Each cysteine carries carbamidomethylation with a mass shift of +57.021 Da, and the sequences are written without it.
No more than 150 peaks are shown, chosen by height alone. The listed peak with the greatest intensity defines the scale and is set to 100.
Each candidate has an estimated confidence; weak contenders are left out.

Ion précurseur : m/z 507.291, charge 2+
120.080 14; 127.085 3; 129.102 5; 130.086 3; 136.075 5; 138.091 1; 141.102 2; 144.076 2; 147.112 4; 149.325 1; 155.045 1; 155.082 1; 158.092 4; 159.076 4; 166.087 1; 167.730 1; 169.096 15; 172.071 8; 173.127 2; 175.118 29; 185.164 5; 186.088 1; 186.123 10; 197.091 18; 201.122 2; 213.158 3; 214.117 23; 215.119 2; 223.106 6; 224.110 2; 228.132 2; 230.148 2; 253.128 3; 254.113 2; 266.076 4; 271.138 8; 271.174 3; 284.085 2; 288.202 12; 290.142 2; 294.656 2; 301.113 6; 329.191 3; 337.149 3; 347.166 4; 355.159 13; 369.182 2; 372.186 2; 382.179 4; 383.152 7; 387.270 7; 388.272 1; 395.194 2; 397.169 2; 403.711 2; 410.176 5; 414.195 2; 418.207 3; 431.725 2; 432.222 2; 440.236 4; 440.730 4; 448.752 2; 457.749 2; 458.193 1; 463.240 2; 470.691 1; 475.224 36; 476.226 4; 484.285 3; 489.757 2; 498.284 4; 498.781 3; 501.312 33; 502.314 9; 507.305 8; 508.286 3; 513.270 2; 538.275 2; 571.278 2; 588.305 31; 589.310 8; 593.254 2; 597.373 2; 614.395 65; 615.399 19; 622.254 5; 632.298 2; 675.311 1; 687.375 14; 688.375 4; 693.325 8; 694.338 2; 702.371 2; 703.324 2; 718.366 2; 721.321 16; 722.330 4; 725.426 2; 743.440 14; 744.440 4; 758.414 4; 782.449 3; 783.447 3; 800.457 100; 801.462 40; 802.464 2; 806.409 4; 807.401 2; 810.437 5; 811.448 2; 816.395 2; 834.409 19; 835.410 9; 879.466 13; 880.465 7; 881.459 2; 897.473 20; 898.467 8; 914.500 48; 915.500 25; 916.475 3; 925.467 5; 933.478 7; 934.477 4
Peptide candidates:
#1 VNGELNVLR (prob. 0.99)
Elemental formula: C43H76N14O14 | Theoretical neutral mass: 1012.5665 Da | Protein match: Spindle-defective protein 5 (spd-5, P91349) | Position in protein: 358-366 | Species: Caenorhabditis elegans | Precursor neutral mass: 1012.567 Da
Annotation: int(NG-CO) 144.076, y1-NH3 158.092, int(NG) 172.071, y1 175.118, int(VL-CO) 185.164, a2 186.123, b2-NH3 197.091, int(VL) 213.158, b2 214.117, b2 M+1 215.119, int(LN) 228.132, b3-H2O 253.128, b3-NH3 254.113, b3 271.138, y2-NH3 271.174, y2 288.202, int(NGE) 301.113, b4-NH3 383.152, y3 387.270, y3 M+1 388.272, int(NGEL) 414.195, y8-H2O++ 448.752, y8++ 457.749, y4-NH3 484.285, p-H2O++ 498.284, p-H2O++ M+1 498.781, y4 501.312, y4 M+1 502.314, y5-NH3 597.373, y5 614.395, y5 M+1 615.399, y6-H2O 725.426, y6 743.440, y6 M+1 744.440, y7-H2O 782.449, y7 800.457, y7 M+1 801.462, y7 M+2 802.464, y8-NH3 897.473, y8 914.500, y8 M+1 915.500

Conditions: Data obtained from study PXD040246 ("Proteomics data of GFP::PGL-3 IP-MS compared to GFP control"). Sample species: Caenorhabditis elegans. Conditions of this sample: material: embryos; treatment: heat stress (26 °C); extract: GFP-Trap immunoprecipitation. Digestion protease: trypsin. How were the spectra acquired? On Orbitrap Exploris 480, using HCD.